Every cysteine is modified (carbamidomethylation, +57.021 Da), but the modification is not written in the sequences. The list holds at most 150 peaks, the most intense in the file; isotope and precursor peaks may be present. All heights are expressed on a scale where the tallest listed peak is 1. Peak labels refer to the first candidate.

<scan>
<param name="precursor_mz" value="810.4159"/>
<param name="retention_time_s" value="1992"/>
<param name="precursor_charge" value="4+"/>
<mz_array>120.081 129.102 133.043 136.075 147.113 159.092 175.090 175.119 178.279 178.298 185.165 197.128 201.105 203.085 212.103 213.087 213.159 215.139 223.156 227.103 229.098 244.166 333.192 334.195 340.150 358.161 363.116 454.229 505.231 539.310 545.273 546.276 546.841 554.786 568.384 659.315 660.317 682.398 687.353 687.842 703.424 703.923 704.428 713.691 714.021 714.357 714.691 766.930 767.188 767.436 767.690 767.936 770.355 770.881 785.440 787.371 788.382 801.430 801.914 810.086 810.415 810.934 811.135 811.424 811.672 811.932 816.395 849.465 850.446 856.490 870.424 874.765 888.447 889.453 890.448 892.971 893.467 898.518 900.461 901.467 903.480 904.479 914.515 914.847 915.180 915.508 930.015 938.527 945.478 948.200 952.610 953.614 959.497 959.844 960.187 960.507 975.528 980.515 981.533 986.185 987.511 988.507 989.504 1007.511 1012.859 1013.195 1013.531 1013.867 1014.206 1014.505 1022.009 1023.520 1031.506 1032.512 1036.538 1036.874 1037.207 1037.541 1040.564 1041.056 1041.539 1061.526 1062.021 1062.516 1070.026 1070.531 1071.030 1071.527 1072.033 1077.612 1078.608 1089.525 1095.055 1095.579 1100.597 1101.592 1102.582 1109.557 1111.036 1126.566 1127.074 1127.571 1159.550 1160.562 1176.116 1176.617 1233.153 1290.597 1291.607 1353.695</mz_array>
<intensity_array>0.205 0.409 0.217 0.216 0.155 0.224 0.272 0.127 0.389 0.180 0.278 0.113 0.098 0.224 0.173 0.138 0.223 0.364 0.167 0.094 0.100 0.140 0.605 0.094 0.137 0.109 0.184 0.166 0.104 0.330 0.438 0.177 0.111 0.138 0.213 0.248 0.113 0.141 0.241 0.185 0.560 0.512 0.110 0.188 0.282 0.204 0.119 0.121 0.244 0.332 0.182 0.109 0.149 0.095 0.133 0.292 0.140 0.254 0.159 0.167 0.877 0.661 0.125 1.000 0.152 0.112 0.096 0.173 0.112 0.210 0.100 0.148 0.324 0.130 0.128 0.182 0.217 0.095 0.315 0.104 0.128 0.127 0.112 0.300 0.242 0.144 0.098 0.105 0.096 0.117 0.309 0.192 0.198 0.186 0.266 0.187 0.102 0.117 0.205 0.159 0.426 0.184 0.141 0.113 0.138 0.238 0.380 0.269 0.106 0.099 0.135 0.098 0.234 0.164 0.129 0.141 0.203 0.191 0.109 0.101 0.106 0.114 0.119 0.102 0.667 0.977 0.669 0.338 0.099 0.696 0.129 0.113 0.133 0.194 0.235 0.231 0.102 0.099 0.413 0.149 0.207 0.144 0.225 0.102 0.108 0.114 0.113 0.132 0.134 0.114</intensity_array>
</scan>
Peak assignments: 147.113 y_1 +K, 333.192 y_2 +W, 545.273 y_4 +PD, 659.315 y_5 +N, 787.371 y_6 +Q, 900.461 y_7 +L, 1031.506 y_8 +M, 1159.550 y_9 +Q, 1290.597 y_10 +M, 770.881 y_12^2 +HI, 1070.026 y_17^2, 713.691 y_17^3, 1126.566 y_18^2 +L, 1176.116 y_19^2 +V, 1012.859 y_26^3, 1036.538 y_27^3 +A, 203.085 b_2 +MA, 363.116 b_3 +C, 888.447 b_9, 987.511 b_10 +V, 1100.597 b_11 +L, 785.440 b_15^2, 1040.564 b_19^2, 129.102 y_1-H2O, 770.355 y_6-NH3, 1061.526 y_17-NH3^2, 870.424 b_9-H2O, 1095.579 b_20-H2O^2, 175.090 a_2, 810.415 prec^4, 133.043 Imm-C(cam), 159.092 Imm-W, 334.195 y_2+i, 546.276 y_4+i, 660.317 y_5+i, 714.021 y_17^3+i, 714.357 y_17^3+2i, 714.691 y_17^3+3i, 889.453 b_9+i, 890.448 b_9+2i, 901.467 y_7+i, 988.507 b_10+i, 989.504 b_10+2i, 1013.195 y_26^3+i, 1013.531 y_26^3+2i, 1013.867 y_26^3+3i, 1032.512 y_8+i, 1036.874 y_27^3+i, 1037.207 y_27^3+2i, 1037.541 y_27^3+3i, 1062.021 y_17-NH3^2+i, 1062.516 y_17-NH3^2+2i, 1070.531 y_17^2+i, 1071.030 y_17^2+2i, 1071.527 y_17^2+3i, 1101.592 b_11+i, 1127.074 y_18^2+i, 1127.571 y_18^2+2i, 1160.562 y_9+i, 1176.617 y_19^2+i, 1291.607 y_10+i
Shortlist:
1. MACGLGGKLVLPMIKEHIMQMLQNPDWK (99%)
Mods: only the fixed ones | Mass error: -0.4 ppm | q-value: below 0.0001 | Protein match: Importin-5 (Ipo5, Q8BKC5) | Residues: 346-373 | Order not shown by the fragments: G4-L9, P12-K15, H17-I18, P25-D26

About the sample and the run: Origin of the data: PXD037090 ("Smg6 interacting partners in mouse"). Derived from Mus musculus. Recorded for this sample: material: chromatoid body from testis; genotype: control (Smg6 floxed, Ngn3-Cre negative); extract: DDX4 immunoprecipitation (chromatoid body isolation). Proteolysis was carried out with trypsin. The spectra come from LTQ Orbitrap Elite, and fragmentation was by HCD.